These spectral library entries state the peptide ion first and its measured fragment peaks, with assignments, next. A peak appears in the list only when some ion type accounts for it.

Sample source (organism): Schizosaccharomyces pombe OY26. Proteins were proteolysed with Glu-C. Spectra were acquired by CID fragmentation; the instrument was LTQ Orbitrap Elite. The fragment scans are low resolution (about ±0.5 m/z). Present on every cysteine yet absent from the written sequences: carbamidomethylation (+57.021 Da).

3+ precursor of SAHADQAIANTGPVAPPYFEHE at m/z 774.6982
459.8[104] [y7^2]
540.9[86] [b11^2]
560.3[83] [b12-18^2]
593.6[218] [y10^2]
658.7[134] [b14-18^2 or b14-17^2]
667.6[87] [b14^2]
672.5[56] [y12^2]
703.0[219] [b15^2]
794.4[106] [b8]
795.5[38] [b8 isotope]
865.5[72] [b9]
866.5[38] [b9 isotope]
918.5[999] [y7]
919.5[439] [y7 isotope]
979.5[32] [b10]
989.5[155] [y8]
990.5[90] [y8 isotope]
1080.6[47] [b11]
1088.6[42] [y9]
1137.6[71] [b12]
1138.6[50] [b12 isotope]
1185.6[105] [y10]
1186.6[65] [y10 isotope]
1242.7[40] [y11]
1404.7[32] [b15]
ID confidence: 0.99

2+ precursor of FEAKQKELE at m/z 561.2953
249.1[791] [a2]
261.0[231] [y2]
277.1[692] [b2]
348.2[139] [b3]
387.8[120] [y6^2]
414.2[53] [y7-18^2]
423.3[999] [y7^2]
431.4[194] [b7^2]
476.3[57] [b4]
487.9[779] [y8^2 or b8^2]
518.3[260] [y4]
519.4[51] [y4 isotope]
586.3[103] [b5-18]
604.3[215] [b5]
605.3[66] [b5 isotope]
629.3[204] [y5-17]
646.3[332] [y5]
647.3[98] [y5 isotope]
732.4[159] [b6]
774.5[309] [y6]
775.4[88] [y6 isotope]
827.5[176] [y7-18]
843.4[288] [b7-18]
845.5[880] [y7]
846.5[333] [y7 isotope]
861.4[171] [b7]
862.5[61] [b7 isotope]
974.6[166] [y8 or b8]
ID confidence: 0.99

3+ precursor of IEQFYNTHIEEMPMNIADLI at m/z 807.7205
343.2[26] [a3]
638.2[33] [b10^2]
702.9[161] [b11^2]
768.8[296] [b12^2]
882.4[45] [b14^2]
886.4[179] [y8]
887.4[129] [y8 isotope]
996.2[152] [b16^2]
1089.4[999] [b18^2]
1535.8[51] [b12]
ID confidence: 0.99